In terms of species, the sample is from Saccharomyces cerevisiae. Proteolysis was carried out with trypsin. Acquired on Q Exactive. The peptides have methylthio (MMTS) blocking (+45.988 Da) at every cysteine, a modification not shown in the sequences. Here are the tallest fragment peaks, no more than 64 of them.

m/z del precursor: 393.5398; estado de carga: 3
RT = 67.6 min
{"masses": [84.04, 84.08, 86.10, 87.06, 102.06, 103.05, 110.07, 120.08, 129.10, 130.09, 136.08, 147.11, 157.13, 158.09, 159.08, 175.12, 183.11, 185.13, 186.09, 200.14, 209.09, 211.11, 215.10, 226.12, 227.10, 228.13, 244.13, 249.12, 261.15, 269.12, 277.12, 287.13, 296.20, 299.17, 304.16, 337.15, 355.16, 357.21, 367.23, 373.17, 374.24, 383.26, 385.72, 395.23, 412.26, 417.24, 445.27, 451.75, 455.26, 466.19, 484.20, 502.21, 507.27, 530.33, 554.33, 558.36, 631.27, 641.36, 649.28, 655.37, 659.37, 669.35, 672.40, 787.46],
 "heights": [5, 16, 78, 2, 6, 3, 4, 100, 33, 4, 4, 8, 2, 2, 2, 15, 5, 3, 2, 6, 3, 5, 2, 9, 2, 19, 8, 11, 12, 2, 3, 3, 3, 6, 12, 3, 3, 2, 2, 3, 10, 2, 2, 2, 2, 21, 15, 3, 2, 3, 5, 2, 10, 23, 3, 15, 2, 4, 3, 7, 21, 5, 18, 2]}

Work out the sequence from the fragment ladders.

Precursor at m/z 393.5398 and 3+, hence neutral mass 1177.598 Da.

y ladder, starting at 19.018 for water plus a proton, read from the C-terminus:
y1 175.12: +156.10 = R
y2 304.16: +129.04 = E
y3 417.24: +113.08 = L/I
y4 530.33: +113.09 = L/I
y5 659.37: +129.04 = E
y6 787.46: +128.09 = K
Delta (MH+ - last y): 391.14 = residues not identified by this step

b ladder, starting at 1.007 for a proton, read from the N-terminus:
b2 277.12: +276.11 = a gap that could be E + F
b? 649.28: +372.16 = perhaps W + W

From b 277.12, y 787.46 and the neutral mass: 115.03 = D

Partial sequence: [276.11]DKELLER. Leu and Ile weigh the same, so both are written L.

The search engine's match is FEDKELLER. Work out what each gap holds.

- FE: calculated 276.111, observed 276.11
The peptide's calculated mass is 1177.598 Da.

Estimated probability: 99%
Assigned peaks:
| m/z | ion |
|---|---|
| 175.12 | y1 +R |
| 304.16 | y2 +E |
| 417.24 | y3 +L |
| 530.33 | y4 +L |
| 659.37 | y5 +E |
| 787.46 | y6 +K |
| 451.75 | y7²⁺ +D |
| 277.12 | b2 +FE |
| 649.28 | b5 +DKE |
| 158.09 | y1-NH3 |
| 287.13 | y2-NH3 |
| 641.36 | y5-H2O |
| 385.72 | y6-NH3²⁺ |
| 507.27 | y8-H2O²⁺ |
| 631.27 | b5-H2O |
| 373.17 | b6-NH3²⁺ |
| 249.12 | a2 |
| 244.13 | internal DK |
| 502.21 | internal EDKE |
| 84.04 | E-H2O immonium |
| 84.08 | K-NH3 immonium |
| 86.10 | L/I immonium |
| 102.06 | E immonium |
| 120.08 | F immonium |